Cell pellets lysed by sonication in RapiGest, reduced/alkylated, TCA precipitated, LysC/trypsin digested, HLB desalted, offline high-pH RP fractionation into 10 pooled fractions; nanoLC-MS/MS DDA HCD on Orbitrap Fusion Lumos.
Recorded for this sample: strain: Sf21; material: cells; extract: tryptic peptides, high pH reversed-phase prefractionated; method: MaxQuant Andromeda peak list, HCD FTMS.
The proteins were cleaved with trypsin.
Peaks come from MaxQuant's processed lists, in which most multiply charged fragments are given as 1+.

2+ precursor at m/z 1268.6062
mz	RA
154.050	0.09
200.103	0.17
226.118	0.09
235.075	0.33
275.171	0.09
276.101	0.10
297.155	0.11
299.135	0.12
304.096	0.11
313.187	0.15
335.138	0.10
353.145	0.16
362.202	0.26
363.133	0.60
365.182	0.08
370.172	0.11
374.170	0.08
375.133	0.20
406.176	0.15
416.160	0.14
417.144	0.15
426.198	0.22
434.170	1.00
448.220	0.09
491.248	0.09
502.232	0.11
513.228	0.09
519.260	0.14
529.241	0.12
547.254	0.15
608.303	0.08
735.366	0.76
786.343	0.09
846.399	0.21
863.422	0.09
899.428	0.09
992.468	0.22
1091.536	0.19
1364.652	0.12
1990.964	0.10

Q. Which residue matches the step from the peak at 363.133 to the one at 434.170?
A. Observed 71.037, residue mass 71.037, matched to alanine (A).

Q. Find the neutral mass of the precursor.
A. Taking the proton mass 1.00728 off the m/z and then multiplying by 2 gives 2535.198 Da.

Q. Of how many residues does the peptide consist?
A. 24 residues in total.

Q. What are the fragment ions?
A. y3 +GAK (275.171); y4 +S (362.202); y5 +E (491.248); y7 +PF (735.366); y8 +Q (863.422); y9 +E (992.468); y10 +V (1091.536); y12 +C[Carbamidomethyl]I (1364.652); b2 +SM[Oxidation] (235.075); b3 +Q (363.133); b4 +A (434.170); b5 +L (547.254); y8-NH3 (846.399); b3-CH4SO (299.135); b4-CH4SO (370.172); b4-H2O (416.160); b4-NH3 (417.144); b5-H2O (529.241); a3 (335.138); a4 (406.176); a5 (519.260); int(QA) (200.103); int(QP) (226.118); int(M[Oxidation]Q) (276.101); int(PAGA) (297.155); int(QAL) (313.187); int(PFE) (374.170); int(PAGAE) (426.198); int(C[Carbamidomethyl]IVE) (502.232); int(PAGAES) (513.228)

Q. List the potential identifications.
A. SM[Oxidation]QALPAGAESLC[Carbamidomethyl]IVEQPFESGAK
Probability correct: 99%